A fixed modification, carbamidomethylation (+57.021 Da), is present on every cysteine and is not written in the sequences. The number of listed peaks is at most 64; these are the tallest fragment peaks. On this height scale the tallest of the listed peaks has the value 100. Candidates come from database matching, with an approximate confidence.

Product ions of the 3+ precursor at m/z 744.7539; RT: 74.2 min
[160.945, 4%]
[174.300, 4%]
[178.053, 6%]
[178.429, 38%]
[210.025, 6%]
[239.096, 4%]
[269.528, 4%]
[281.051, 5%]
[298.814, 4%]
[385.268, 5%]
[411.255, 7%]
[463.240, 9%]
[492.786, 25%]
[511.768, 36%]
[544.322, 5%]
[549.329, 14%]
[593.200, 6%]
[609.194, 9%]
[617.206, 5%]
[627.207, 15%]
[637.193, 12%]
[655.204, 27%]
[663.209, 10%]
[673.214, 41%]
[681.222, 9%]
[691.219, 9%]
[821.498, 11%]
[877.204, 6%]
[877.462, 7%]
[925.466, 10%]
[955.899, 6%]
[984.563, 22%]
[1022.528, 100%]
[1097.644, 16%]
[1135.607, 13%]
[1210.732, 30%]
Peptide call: GLVRAPQVYILPPPAEQLS[+27.9949]R
Confidence: long shot, 35%
Precursor neutral mass: 2231.240 Da
Annotated peaks:
y8	925.47
y8²⁺	463.24
y9	1022.53
y9²⁺	511.77
y10	1135.61
b8	821.50
b8²⁺	411.26
b9	984.56
b9²⁺	492.79
b10	1097.64
b10²⁺	549.33
b11	1210.73

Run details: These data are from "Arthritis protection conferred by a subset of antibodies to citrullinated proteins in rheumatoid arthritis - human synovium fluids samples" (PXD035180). Organism of origin: Homo sapiens. The sample: material: synovial fluid, immunoprecipitated; clinical group: rheumatoid arthritis. Proteolysis: trypsin. Acquisition details: instrument Orbitrap Fusion Lumos, fragmentation HCD.